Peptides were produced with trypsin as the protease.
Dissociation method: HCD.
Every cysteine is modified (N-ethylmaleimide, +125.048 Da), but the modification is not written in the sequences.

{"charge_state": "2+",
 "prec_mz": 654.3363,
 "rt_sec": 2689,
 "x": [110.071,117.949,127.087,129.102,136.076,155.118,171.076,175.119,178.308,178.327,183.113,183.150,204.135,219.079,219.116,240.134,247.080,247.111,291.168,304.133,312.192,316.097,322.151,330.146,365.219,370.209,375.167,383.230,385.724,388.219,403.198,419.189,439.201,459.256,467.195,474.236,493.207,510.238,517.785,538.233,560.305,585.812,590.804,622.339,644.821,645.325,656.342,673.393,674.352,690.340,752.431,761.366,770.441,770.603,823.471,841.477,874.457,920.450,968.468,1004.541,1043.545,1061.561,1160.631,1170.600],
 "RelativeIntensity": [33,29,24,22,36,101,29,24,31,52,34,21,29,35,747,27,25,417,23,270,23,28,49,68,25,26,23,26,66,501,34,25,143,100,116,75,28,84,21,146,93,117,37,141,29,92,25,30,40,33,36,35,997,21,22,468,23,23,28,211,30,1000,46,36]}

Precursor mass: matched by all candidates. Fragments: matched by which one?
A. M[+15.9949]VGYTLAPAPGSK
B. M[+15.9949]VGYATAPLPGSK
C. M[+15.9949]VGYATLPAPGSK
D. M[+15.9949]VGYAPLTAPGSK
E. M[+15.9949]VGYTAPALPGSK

Result: D, M[+15.9949]VGYAPLTAPGSK. Counting the matched b and y ions gives 11 for A, 13 for B, 14 for C, 16 for D and 10 for E.

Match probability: 0.99
Fragment annotation:
| m/z | ion |
|---|---|
| 1061.561 | y11 |
| 770.441 | y8 |
| 219.116 | a2 |
| 388.219 | y4 |
| 841.477 | y9 |
| 247.111 | b2 |
| 304.133 | b3 |
| 1004.541 | y10 |
| 538.233 | b5 |
| 439.201 | a4 |
| 622.339 | precursor-CH4SO++ |
| 467.195 | b4 |
| 459.256 | y5 |
| 560.305 | y6 |
| 510.238 | a5 |
| 474.236 | b5-CH4SO |
| 385.724 | y8++ |
| 1160.631 | y12 |
| 136.076 | immonium Y |
| 752.431 | y8-H2O |
| 403.198 | b4-CH4SO |
| 183.113 | b2-CH4SO |
| 673.393 | y7 |
| 1043.545 | y11-H2O |
| 240.134 | b3-CH4SO |
| 383.230 | APLT internal |
| 370.209 | y4-H2O |
| 291.168 | y3 |
| 312.192 | PLT internal |
| 920.450 | b9 |
| 129.102 | y1-H2O |
| 823.471 | y9-H2O |